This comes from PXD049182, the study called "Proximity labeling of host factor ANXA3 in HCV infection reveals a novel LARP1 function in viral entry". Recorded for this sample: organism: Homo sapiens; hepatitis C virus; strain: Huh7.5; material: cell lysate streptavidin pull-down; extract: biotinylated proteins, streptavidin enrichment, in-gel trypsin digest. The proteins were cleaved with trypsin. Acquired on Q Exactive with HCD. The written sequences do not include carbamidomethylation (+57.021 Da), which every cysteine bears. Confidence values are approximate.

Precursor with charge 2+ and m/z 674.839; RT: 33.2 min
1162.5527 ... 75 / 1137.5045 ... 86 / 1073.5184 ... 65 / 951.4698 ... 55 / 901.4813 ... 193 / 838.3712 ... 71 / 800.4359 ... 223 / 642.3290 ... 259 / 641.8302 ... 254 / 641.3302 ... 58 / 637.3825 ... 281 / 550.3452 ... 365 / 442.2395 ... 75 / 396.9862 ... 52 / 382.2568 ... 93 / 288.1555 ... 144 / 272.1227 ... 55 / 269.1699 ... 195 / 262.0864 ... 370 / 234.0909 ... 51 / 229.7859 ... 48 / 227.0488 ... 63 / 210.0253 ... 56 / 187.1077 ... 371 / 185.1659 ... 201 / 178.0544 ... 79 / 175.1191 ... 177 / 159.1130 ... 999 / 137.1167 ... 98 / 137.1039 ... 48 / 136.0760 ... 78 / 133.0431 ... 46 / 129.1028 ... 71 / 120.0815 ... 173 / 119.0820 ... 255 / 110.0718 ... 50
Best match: SVTCTYSPALNK(+8.01)
Reliability: near certain, 99%
Runners-up: none
Mods: a heavy SILAC label on K12 | Elemental formula: C51[13C]6H93N13[15N]2O20S | Calculated mass: 1347.6584 Da | Matched intensity: 63% | Protein match: Cellular tumor antigen p53 (TP53, P04637) | Measured neutral mass: 1347.663 Da
Ions assigned:
1162.5527 ... 75 y10 / 1137.5045 ... 86 none / 1073.5184 ... 65 none / 951.4698 ... 55 none / 901.4813 ... 193 y8 / 838.3712 ... 71 none / 800.4359 ... 223 y7 / 642.3290 ... 259 none / 641.8302 ... 254 none / 641.3302 ... 58 none / 637.3825 ... 281 y6 / 550.3452 ... 365 y5 / 442.2395 ... 75 y8-H2O++ / 396.9862 ... 52 none / 382.2568 ... 93 y3 / 288.1555 ... 144 b3 / 272.1227 ... 55 none / 269.1699 ... 195 y2 / 262.0864 ... 370 int(TC) / 234.0909 ... 51 int(TC-CO) / 229.7859 ... 48 none / 227.0488 ... 63 none / 210.0253 ... 56 none / 187.1077 ... 371 b2 / 185.1659 ... 201 none / 178.0544 ... 79 none / 175.1191 ... 177 none / 159.1130 ... 999 a2 / 137.1167 ... 98 y1-H2O / 137.1039 ... 48 none / 136.0760 ... 78 imm Y / 133.0431 ... 46 imm C(cam) / 129.1028 ... 71 none / 120.0815 ... 173 none / 119.0820 ... 255 none / 110.0718 ... 50 none